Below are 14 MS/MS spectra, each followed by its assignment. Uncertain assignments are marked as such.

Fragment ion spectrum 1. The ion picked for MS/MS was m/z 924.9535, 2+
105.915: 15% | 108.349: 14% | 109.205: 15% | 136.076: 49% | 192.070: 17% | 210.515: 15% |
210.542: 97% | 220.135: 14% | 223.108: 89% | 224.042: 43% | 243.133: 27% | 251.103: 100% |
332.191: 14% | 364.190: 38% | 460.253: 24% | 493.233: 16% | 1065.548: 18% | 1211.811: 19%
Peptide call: SYLEYQYESLLQGQK 90%
PTMs: none | Precursor error: -0.9 ppm | Share of listed intensity explained: 60% | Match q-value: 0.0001 | Protein's organism: Bacillus subtilis | Stretches of unproven order: S1-Y2, Y5-Q6, Y7-L11, G13-K15
Annotated peaks: 136.076 (imm(Y)); 223.108 (a2); 243.133 (internal LE); 251.103 (b2); 332.191 (y3); 364.190 (b3); 460.253 (y4); 493.233 (b4); 1065.548 (y9)

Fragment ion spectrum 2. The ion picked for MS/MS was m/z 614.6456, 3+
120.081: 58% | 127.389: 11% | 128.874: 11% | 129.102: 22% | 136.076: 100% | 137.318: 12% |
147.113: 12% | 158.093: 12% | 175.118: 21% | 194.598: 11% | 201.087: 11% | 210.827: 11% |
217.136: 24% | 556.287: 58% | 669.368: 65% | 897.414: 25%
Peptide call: KGYGYNVDYLLSFFR 90%
PTMs: none | Precursor error: +0.1 ppm | Share of listed intensity explained: 73% | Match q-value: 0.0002 | Protein's organism: Bacillus subtilis | Stretches of unproven order: K1-D8, Y9-L10, S12-F14
Annotated peaks: 120.081 (imm(F)); 136.076 (imm(Y)); 158.093 (y1-NH3); 175.118 (y1); 556.287 (y4); 669.368 (y5); 897.414 (b8)

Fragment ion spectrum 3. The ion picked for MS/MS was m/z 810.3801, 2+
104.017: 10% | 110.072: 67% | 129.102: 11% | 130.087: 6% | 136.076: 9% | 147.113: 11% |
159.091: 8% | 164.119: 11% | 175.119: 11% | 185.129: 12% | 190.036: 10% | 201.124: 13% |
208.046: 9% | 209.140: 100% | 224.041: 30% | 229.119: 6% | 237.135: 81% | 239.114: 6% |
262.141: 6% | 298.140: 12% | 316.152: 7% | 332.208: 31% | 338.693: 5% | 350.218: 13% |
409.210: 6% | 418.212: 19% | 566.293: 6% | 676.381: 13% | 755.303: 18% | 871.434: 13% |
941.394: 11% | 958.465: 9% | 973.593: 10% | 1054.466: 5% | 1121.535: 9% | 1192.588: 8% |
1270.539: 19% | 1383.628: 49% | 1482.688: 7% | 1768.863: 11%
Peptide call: HVISELWGC[+71.0371]DFDK 90%
Protein's organism: Bacillus subtilis
Annotated peaks: 110.072 (imm(H)); 129.102 (y1-H2O); 130.087 (y1-NH3); 147.113 (y1); 159.091 (imm(W)); 201.124 (internal IS); 209.140 (a2); 237.135 (b2); 262.141 (y2); 332.208 (b3-H2O); 350.218 (b3); 409.210 (y3); 566.293 (b5); 755.303 (y6); 1054.466 (y8); 1270.539 (y10); 1383.628 (y11); 1482.688 (y12)

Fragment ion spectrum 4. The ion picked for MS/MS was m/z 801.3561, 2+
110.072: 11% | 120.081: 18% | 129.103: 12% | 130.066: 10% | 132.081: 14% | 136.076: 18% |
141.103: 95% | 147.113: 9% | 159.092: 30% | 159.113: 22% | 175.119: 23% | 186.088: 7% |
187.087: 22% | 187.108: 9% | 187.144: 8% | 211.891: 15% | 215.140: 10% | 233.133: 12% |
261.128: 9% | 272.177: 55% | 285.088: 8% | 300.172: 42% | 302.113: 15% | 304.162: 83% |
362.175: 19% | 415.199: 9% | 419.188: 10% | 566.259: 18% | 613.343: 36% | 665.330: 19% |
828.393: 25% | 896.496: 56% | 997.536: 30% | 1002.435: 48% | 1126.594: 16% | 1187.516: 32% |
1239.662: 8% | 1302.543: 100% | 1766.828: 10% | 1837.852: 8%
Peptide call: LWDGQC[+71.0371]YVFDER 90%
Protein's organism: Bacillus subtilis
Annotated peaks: 120.081 (imm(F)); 136.076 (imm(Y)); 159.092 (imm(W)); 175.119 (y1); 186.088 (internal GQ); 272.177 (a2); 300.172 (b2); 302.113 (internal WD); 304.162 (y2); 362.175 (internal VFD); 415.199 (b3); 419.188 (y3); 566.259 (y4); 665.330 (y5); 828.393 (y6); 1002.435 (y7); 1187.516 (y9); 1302.543 (y10)

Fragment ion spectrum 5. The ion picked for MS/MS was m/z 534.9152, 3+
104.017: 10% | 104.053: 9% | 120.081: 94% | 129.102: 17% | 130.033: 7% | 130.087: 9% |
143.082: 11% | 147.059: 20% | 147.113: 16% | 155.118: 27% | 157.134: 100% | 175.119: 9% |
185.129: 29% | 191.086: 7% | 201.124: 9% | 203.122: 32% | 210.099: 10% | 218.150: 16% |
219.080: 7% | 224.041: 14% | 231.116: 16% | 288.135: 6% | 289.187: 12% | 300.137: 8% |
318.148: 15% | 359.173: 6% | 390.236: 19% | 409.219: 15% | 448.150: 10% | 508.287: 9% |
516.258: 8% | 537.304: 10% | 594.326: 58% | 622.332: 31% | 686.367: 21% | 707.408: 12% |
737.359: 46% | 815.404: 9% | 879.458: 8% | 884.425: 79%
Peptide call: VMSMC[+71.0371]TGDLGFTAAK 90%
Protein's organism: Bacillus subtilis
Annotated peaks: 104.053 (imm(M)); 120.081 (imm(F)); 129.102 (y1-H2O); 130.087 (y1-NH3); 143.082 (internal AA); 147.113 (y1); 191.086 (internal MS-CO); 201.124 (y2-NH3); 203.122 (a2); 218.150 (y2); 219.080 (internal MS); 231.116 (b2); 289.187 (y3); 300.137 (b3-H2O); 318.148 (b3); 390.236 (y4); 448.150 (internal C[+71.0371]TGD); 537.304 (y5); 594.326 (y6); 707.408 (y7); 879.458 (y9)

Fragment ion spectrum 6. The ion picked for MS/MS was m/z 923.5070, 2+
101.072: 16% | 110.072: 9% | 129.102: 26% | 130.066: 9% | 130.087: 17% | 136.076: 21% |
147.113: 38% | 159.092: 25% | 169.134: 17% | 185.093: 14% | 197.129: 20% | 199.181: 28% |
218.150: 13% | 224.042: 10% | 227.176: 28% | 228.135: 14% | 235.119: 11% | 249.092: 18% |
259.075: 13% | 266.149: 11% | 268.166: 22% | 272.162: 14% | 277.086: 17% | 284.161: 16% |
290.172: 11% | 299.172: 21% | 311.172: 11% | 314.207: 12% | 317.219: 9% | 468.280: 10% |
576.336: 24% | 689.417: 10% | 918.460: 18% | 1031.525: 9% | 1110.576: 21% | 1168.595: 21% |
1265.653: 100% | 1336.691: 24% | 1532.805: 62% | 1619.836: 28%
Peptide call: LNTYAQLAVEVGVNVQK 60%
Annotated peaks: 101.072 (imm(Q)); 129.102 (y1-H2O); 130.087 (y1-NH3); 136.076 (imm(Y)); 147.113 (y1); 228.135 (b2); 311.172 (b3-H2O)

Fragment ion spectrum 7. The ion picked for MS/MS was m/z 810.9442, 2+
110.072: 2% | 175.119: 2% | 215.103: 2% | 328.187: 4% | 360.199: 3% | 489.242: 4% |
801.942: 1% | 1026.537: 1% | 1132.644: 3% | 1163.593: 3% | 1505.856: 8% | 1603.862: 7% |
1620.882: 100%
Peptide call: DVLIHGLIRDEQGR 90%
PTMs: none | Precursor error: -0.3 ppm | Share of listed intensity explained: 95% | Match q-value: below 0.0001 | Protein's organism: Bacillus subtilis | Stretches of unproven order: I4-D10, Q12-G13
Annotated peaks: 110.072 (imm(H)); 175.119 (y1); 215.103 (b2); 328.187 (b3); 360.199 (y3); 489.242 (y4); 801.942 (parent-H2O^2+); 1026.537 (y9-NH3); 1132.644 (b10); 1163.593 (y10-NH3); 1505.856 (y13); 1620.882 (parent)

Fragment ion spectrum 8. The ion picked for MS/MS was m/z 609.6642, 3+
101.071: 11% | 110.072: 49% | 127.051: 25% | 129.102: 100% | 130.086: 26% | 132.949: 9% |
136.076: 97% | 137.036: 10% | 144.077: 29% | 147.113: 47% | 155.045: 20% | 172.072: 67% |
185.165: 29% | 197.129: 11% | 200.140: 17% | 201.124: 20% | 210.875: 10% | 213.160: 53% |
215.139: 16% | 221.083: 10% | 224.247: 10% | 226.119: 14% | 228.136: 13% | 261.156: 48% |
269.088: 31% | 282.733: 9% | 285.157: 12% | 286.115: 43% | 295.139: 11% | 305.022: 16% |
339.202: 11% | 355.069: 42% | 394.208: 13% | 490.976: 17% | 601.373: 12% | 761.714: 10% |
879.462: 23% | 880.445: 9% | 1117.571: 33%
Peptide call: NGNLVLVTHYDVQLNK 90%
PTMs: none | Precursor error: +1.2 ppm | Share of listed intensity explained: 75% | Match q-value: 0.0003 | Protein's organism: Bacillus subtilis | Stretches of unproven order: N1-G2, L4-V7, T8-H9, Y10-D11, V12-L14
Annotated peaks: 101.071 (imm(Q)); 110.072 (imm(H)); 129.102 (y1-H2O); 130.086 (y1-NH3); 136.076 (imm(Y)); 144.077 (a2); 147.113 (y1); 155.045 (b2-NH3); 172.072 (b2); 185.165 (internal LV-CO); 200.140 (internal NL-CO); 201.124 (internal VT); 213.160 (internal LV); 228.136 (internal NL); 261.156 (y2); 269.088 (b3-NH3); 285.157 (internal GNL); 286.115 (b3); 601.373 (y5); 879.462 (y7); 1117.571 (y9)

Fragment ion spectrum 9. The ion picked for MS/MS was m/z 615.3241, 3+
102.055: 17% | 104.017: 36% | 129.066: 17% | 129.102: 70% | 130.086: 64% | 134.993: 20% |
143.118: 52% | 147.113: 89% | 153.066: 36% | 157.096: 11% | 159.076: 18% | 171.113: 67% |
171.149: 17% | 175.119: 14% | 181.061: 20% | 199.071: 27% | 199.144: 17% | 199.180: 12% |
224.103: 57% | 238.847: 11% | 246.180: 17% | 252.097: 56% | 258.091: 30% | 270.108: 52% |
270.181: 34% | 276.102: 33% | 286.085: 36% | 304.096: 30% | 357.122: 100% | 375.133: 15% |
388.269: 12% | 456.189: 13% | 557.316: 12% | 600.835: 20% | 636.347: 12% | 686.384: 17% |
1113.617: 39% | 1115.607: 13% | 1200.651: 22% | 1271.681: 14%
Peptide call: EC[+71.0371]AVVASPDEIRGSIVK 90%
Protein's organism: Bacillus subtilis
Annotated peaks: 102.055 (a1); 129.102 (y1-H2O); 130.086 (y1-NH3); 143.118 (internal AV-CO); 147.113 (y1); 159.076 (internal AS); 171.113 (internal AV); 171.149 (internal VV-CO); 199.144 (internal VV); 246.180 (y2); 270.181 (internal AVV); 276.102 (a2); 286.085 (b2-H2O); 304.096 (b2); 357.122 (b3-H2O); 375.133 (b3); 456.189 (b4-H2O); 557.316 (y10^2+); 600.835 (y11^2+); 636.347 (y12^2+); 1113.617 (y10); 1200.651 (y11); 1271.681 (y12)

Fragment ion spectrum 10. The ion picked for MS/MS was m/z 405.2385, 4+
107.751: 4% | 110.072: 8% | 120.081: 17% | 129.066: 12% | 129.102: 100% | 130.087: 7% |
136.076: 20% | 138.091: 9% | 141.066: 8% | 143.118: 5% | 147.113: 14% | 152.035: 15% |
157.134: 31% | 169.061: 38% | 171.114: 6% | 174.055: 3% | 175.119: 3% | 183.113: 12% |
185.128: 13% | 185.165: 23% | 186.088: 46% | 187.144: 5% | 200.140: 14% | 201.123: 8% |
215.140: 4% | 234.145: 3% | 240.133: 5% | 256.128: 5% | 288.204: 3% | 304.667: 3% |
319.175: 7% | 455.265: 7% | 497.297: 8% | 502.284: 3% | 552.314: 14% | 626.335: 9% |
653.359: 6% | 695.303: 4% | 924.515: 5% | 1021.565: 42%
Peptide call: no peptide assigned

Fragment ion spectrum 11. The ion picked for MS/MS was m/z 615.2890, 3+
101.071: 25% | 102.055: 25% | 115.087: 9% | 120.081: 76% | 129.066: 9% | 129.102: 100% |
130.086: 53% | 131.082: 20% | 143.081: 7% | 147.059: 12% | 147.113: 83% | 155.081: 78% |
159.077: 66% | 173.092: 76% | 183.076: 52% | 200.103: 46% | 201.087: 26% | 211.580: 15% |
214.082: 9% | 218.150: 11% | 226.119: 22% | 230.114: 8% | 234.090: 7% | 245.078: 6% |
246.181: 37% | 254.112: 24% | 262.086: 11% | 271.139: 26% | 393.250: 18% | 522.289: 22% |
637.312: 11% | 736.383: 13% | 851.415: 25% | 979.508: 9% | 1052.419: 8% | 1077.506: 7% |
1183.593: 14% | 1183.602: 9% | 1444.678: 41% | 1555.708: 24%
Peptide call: EAAQSC[+71.0371]GFKDVDEFVK 90%
Protein's organism: Bacillus subtilis
Annotated peaks: 101.071 (imm(Q)); 102.055 (a1); 115.087 (internal AA-CO); 120.081 (imm(F)); 129.102 (y1-H2O); 130.086 (y1-NH3); 143.081 (internal AA); 147.113 (y1); 173.092 (a2); 183.076 (b2-H2O); 200.103 (internal AQ); 201.087 (b2); 234.090 (internal SC[+71.0371]-CO); 245.078 (internal DE); 246.181 (y2); 254.112 (b3-H2O); 262.086 (internal SC[+71.0371]); 271.139 (internal AAQ); 393.250 (y3); 522.289 (y4); 736.383 (y6); 851.415 (y7); 979.508 (y8); 1183.602 (y10); 1444.678 (y12); 1555.708 (y13-NH3)

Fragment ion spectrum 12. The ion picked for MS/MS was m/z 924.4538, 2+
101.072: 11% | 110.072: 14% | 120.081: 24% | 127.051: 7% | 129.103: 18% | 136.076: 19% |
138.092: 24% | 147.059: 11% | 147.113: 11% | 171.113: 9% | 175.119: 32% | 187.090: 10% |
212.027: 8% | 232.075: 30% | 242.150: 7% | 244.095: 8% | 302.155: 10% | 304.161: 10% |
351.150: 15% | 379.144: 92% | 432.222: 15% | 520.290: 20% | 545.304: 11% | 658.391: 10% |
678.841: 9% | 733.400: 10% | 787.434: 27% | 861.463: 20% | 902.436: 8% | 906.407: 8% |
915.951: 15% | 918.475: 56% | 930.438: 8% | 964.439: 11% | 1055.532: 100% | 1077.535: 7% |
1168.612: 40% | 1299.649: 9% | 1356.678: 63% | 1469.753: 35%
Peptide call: C[+71.0371]GFLGMLHMEIIQER 90%
Protein's organism: Bacillus subtilis
Annotated peaks: 101.072 (imm(Q)); 110.072 (imm(H)); 120.081 (imm(F)); 147.059 (a1); 171.113 (internal LG); 175.119 (y1); 232.075 (b2); 242.150 (internal IQ); 302.155 (internal LGM); 304.161 (y2); 351.150 (a3); 379.144 (b3); 432.222 (y3); 545.304 (y4); 658.391 (y5); 678.841 (y11^2+); 787.434 (y6); 902.436 (a8); 915.951 (parent-NH3^2+); 918.475 (y7); 930.438 (b8); 1055.532 (y8); 1168.612 (y9); 1299.649 (y10); 1356.678 (y11); 1469.753 (y12)

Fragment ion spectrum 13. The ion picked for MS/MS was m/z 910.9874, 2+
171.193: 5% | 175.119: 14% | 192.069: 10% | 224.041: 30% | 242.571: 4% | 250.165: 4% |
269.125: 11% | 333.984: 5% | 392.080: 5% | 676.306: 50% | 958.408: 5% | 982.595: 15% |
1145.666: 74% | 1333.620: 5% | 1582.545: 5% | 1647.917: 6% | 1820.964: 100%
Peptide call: ERFQDYPINIGLLSR 60%
Annotated peaks: 175.119 (y1); 269.125 (b2-NH3); 676.306 (b5); 982.595 (y9); 1145.666 (y10); 1820.964 (parent)

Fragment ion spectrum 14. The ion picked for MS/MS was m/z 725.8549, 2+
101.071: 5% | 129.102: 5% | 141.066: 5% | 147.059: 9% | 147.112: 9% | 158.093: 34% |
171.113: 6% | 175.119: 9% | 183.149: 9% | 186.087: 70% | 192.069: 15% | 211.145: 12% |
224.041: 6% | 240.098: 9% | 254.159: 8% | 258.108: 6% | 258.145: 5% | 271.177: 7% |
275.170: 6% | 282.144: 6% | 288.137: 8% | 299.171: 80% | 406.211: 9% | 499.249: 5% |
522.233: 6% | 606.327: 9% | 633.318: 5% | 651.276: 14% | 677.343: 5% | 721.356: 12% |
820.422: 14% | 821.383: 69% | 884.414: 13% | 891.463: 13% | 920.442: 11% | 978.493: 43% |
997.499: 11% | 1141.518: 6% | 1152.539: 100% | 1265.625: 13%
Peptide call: NAIC[+71.0371]SAVDSLMQK 90%
Protein's organism: Bacillus subtilis
Annotated peaks: 101.071 (imm(Q)); 129.102 (y1-H2O); 147.112 (y1); 158.093 (a2); 171.113 (internal AV); 186.087 (b2); 258.145 (y2-NH3); 271.177 (a3); 275.170 (y2); 282.144 (b3-NH3); 288.137 (internal IC[+71.0371]); 299.171 (b3); 406.211 (y3); 606.327 (y5); 633.318 (y11^2+); 721.356 (y6); 820.422 (y7); 891.463 (y8); 978.493 (y9); 1152.539 (y10); 1265.625 (y11)

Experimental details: The sample under study is from Bacillus subtilis subsp. subtilis str. 168. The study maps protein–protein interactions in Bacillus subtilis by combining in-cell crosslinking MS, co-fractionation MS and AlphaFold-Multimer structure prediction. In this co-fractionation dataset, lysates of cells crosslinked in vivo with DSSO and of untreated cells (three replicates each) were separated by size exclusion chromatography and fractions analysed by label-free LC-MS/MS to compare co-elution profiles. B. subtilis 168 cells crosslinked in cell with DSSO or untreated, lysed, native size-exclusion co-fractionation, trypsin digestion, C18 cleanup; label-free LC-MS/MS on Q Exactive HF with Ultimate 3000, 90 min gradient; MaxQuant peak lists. The digesting enzyme was trypsin.